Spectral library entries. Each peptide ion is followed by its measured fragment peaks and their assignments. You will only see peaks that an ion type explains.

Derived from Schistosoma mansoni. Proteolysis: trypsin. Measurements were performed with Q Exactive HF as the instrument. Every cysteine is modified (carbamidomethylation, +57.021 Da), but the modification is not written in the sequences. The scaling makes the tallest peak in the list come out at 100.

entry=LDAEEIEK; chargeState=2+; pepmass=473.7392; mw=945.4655
86.097 <100> imm. L/I
718.359 <40> y6+
833.387 <34> y7+
201.123 <16> a2+
229.118 <16> b2+
445.156 <14> int DAEE
276.155 <11> y2+
330.128 <10> int AEE
389.238 <9> y3+
647.323 <8> y5+
518.281 <8> y4+
258.145 <8> y2-H2O+
147.113 <6> y1+
129.102 <5> y1-H2O+
316.113 <5> int DAE
259.092 <5> int EE
201.087 <5> int AE
84.081 <4> imm. K-NH3
130.086 <4> y1-NH3+
500.273 <4> y4-H2O+
187.071 <3> int DA
243.134 <3> int EI
558.239 <2> b5+
443.213 <2> int AEEI
354.166 <2> int EEI-H2O
540.232 <1> b5-H2O+
102.055 <1> imm. E
815.380 <1> y7-H2O+
372.176 <1> int EEI
215.138 <1> int EI-CO
501.220 <1> int EEIE
Conf.: 0.99

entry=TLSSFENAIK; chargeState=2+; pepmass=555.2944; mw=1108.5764
187.144 <100> a2+
86.097 <85> imm. L/I
895.448 <59> y8+
120.081 <20> imm. F
129.102 <17> y1-H2O+
84.081 <16> imm. K-NH3
215.138 <15> b2+
147.112 <11> y1+
201.123 <9> int LS
808.420 <7> y7+
102.055 <5> imm. E
721.386 <5> y6+
445.276 <5> y4+
574.318 <4> y5+
207.112 <4> int SF-CO
84.045 <4> imm. E-H2O
87.055 <4> imm. N
277.117 <4> int FE
173.128 <3> int LS-CO
183.112 <3> int LS-H2O
130.086 <3> y1-NH3+
197.128 <3> b2-H2O+
235.107 <3> int SF
175.071 <2> int SS
Conf.: 0.99

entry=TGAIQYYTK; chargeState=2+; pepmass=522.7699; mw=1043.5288
702.344 <100> y5+
815.426 <74> y6+
159.076 <68> b2+
230.113 <57> b3+
685.319 <46> y5-NH3+
943.485 <45> y8+
147.111 <41> y1+
212.102 <33> b3-H2O+
411.224 <29> y3+
574.286 <27> y4+
886.465 <24> y7+
242.149 <24> int IQ
684.335 <18> y5-H2O+
248.160 <11> y2+
455.194 <8> int QYY
292.129 <6> int QY
265.118 <5> int YT
247.107 <5> int YT-H2O
Conf.: 0.99

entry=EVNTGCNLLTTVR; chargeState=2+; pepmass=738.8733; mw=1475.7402
1033.544 <100> y9+
1134.592 <44> y10+
1248.635 <41> y11+
589.365 <41> y5+
476.282 <41> y4+
816.493 <40> y7+
976.525 <36> y8+
201.123 <27> a2+
175.118 <17> y1+
702.448 <17> y6+
375.234 <14> y3+
325.149 <12> b3-H2O+
216.098 <9> int NT
211.107 <8> b2-H2O+
229.118 <7> b2+
1231.613 <6> y11-NH3+
188.103 <5> int NT-CO
274.187 <5> y2+
426.198 <4> b4-H2O+
959.497 <3> y8-NH3+
343.160 <3> b3+
198.087 <3> int NT-H2O
483.220 <3> b5-H2O+
158.092 <3> y1-NH3+
870.374 <2> b8-H2O+
1016.518 <2> y9-NH3+
273.120 <2> int NTG
1230.620 <2> y11-H2O+
643.250 <1> b6-H2O+
228.134 <1> int NL
255.108 <1> int NTG-H2O
Conf.: 0.99